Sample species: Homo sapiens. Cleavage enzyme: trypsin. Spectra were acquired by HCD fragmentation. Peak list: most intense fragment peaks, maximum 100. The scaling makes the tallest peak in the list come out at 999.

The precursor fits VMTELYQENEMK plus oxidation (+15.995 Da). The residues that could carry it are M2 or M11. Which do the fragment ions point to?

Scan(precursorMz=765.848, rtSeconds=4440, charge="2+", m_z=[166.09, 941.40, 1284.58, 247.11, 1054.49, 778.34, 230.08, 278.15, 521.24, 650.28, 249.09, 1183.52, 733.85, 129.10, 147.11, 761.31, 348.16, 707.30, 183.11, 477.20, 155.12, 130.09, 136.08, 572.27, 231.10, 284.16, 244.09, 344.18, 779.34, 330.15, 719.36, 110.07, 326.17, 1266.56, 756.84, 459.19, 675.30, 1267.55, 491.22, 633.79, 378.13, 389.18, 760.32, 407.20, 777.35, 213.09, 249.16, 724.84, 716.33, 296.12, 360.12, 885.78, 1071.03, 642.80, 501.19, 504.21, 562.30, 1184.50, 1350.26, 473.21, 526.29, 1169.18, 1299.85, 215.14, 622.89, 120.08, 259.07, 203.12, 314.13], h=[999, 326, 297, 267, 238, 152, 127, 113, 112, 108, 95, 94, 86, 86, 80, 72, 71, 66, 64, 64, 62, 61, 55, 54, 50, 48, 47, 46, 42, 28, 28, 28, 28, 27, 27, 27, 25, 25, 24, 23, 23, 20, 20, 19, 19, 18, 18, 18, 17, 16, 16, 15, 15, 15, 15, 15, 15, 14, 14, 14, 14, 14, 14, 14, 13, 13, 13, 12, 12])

Fits M2, not M11: b2 at 247.11, y7 at 941.40 and y10 at 1284.58. Modification site M2, peptide VM(ox)TELYQENEMK.

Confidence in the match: almost certain, 99%
Assignments:
941.40 y7
1284.58 y10
247.11 b2
1054.49 y8
778.34 y6
278.15 y2
521.24 y4
650.28 y5
249.09 internal M(ox)T
1183.52 y9
733.85 parent-64(2+)
129.10 y1-18
147.11 y1
761.31 y6-17
348.16 b3
707.30 y11-18(2+)
183.11 b2-64
477.20 b4
130.09 y1-17
136.08 imm. Y
572.27 b5-18
231.10 internal TE
284.16 b3-64
244.09 internal EN
344.18 internal TEL
330.15 b3-18
326.17 internal TEL-18
1266.56 y10-18
756.84 parent-18(2+)
459.19 b4-18
1267.55 y10-17
491.22 internal M(ox)TEL
633.79 y10-18(2+)
378.13 internal M(ox)TE
389.18 y3-18
407.20 y3
213.09 internal TE-18
360.12 internal M(ox)TE-18
642.80 y10(2+)
504.21 y4-17
526.29 b5-64